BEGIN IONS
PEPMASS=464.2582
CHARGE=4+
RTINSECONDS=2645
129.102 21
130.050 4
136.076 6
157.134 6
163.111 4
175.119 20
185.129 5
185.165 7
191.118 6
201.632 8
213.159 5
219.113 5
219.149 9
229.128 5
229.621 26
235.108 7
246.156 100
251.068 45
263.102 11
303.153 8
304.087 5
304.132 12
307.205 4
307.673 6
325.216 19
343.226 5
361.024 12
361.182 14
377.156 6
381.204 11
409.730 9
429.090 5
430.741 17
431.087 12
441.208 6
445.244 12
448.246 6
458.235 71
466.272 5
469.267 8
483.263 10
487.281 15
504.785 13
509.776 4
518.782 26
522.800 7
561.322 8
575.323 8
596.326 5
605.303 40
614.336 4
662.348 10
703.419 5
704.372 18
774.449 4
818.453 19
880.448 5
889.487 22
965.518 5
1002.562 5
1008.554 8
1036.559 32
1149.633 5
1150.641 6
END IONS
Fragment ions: 175.119 [y1+], 246.156 [y2+], 361.182 [y3+], 458.235 [y4+], 229.621 [y4++], 605.303 [y5+], 303.153 [y5++], 704.372 [y6+], 703.419 [b6+], 818.453 [b7+], 409.730 [b7++], 965.518 [b8+], 483.263 [b8++], 1036.559 [b9+], 518.782 [b9++], 1149.633 [b10+], 575.323 [b10++], 229.128 [y2-NH3+], 441.208 [y4-NH3+], 509.776 [b9-H2O++], 157.134 [AI-CO internal], 185.129 [AI internal], 185.165 [IV-CO internal], 191.118 [FA-CO internal], 213.159 [IV internal], 219.113 [FA internal], 235.108 [FD-CO internal], 263.102 [FD internal], 1150.641 [b10+ isotope]
Proposed peptide: RKGTIFDFAIVFPDAR with an M+1 precursor (90%)
Modified residues: none
Formula: C87H133N23O22
Calculated monoisotopic mass: 1851.9996 Da
Measured neutral mass: 1853.004 Da (M+1 peak)

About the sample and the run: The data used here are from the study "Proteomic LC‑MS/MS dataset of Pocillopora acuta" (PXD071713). The sample is from Pocillopora acuta. Conditions of this sample: material: whole larvae (pool of 10); time: planula larva. Peptides were generated by digestion with trypsin. Instrument and fragmentation method: Q Exactive HF, HCD.